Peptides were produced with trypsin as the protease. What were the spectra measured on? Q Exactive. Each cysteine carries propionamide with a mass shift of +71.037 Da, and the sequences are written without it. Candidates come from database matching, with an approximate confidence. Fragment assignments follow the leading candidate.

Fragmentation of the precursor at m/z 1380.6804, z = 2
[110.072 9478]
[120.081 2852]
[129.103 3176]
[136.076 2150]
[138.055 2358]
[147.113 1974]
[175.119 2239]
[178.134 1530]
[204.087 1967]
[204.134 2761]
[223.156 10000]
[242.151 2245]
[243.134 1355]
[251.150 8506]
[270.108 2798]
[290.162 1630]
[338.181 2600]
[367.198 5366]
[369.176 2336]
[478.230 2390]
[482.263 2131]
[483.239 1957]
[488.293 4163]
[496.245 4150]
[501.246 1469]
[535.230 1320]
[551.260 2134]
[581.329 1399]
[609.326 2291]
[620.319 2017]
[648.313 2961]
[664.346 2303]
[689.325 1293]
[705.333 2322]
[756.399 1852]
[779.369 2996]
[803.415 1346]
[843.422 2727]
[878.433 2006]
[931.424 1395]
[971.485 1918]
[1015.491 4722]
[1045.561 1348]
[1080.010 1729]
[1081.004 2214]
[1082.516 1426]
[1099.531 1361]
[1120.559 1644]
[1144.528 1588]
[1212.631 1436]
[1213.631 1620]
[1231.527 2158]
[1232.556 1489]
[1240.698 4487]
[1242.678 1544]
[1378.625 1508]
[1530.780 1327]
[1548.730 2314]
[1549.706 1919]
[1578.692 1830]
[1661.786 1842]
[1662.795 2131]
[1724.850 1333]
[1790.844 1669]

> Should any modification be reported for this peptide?
The answer is no.

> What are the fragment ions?
imm(H) 110.072, imm(F) 120.081, y(1)-H2O 129.103, imm(Y) 136.076, y(1) 147.113, y(2) 204.134, a(2) 223.156, int(LQ) 242.151, int(IE) 243.134, b(2) 251.150, b(3) 338.181, y(3) 367.198, y(4)-H2O 478.230, b(4)-H2O 483.239, y(4) 496.245, b(4) 501.246, y(5) 609.326, a(5) 620.319, b(5) 648.313, b(6) 705.333, y(6) 756.399, y(7) 843.422, b(8) 931.424, y(8) 971.485, y(9)-NH3 1082.516, y(9) 1099.531, y(10) 1212.631, y(10) isotope 1213.631, b(11) 1231.527, b(12) 1378.625, b(14) 1548.730, b(15) 1661.786, b(15) isotope 1662.795

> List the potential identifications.
- HISYFGPEANDFGLLQQSFIEYGK | 0.90

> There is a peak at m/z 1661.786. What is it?
Assignment for m/z 1661.786: b(15), i.e. the first 15 residues (HISYFGPEANDFGLL), charge 1+.

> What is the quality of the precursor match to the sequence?
Theoretical m/z = 1380.6688, thus error = +8.4 ppm.

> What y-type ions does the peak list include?
y1, y2, y3, y4, y5, y6, y7, y8, y9 and y10.

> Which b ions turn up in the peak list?
b2, b3, b4, b5, b6, b8, b11, b12, b14 and b15.